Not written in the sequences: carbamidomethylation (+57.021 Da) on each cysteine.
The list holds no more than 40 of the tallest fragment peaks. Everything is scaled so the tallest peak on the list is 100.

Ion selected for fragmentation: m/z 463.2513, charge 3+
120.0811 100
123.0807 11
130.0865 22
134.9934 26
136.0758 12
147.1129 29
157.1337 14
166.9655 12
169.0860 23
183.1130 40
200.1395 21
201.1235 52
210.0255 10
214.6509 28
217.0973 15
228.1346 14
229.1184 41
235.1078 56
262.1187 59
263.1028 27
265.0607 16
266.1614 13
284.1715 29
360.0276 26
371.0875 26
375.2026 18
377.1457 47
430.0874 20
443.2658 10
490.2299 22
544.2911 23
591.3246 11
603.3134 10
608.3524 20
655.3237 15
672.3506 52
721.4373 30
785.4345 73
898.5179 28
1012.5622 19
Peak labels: imm F at 120.0811, y1-NH3 at 130.0865, y1 at 147.1129, internal-NL-CO at 200.1395, a2 at 201.1235, internal-NL at 228.1346, b2 at 229.1184, internal-DF-CO at 235.1078, internal-FN at 262.1187, internal-DF at 263.1028, y2-H2O at 266.1614, y2 at 284.1715, internal-FNL at 375.2026, internal-DFN at 377.1457, b4 at 490.2299, y4 at 544.2911, b5 at 603.3134, y5-CH4SO at 608.3524, y5-NH3 at 655.3237, y5 at 672.3506, y6-CH4SO at 721.4373, y6 at 785.4345, y7 at 898.5179, y8 at 1012.5622
Proposed sequence: LDFNLLQM(+15.99)LHK
Probability: 99%
Lower-ranked matches: nothing close
Modified residues: oxidation on M8
Formula: C63H102N16O17S
Monoisotopic mass: 1386.7330 Da
Explained intensity: 73%
Cleavages seen: 8 of 10
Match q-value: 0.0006

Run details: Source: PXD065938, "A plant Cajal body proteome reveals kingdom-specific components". In terms of species, the sample is from Nicotiana benthamiana. Experimental condition: material: leaf; extract: streptavidin-enriched biotinylated proteins; treatment: biotin labelling; method: Q Exactive HF, top7; pooled peak list. Protease for the digest: trypsin. Fragment peaks have been charge-reduced to 1+ wherever their charge could be determined.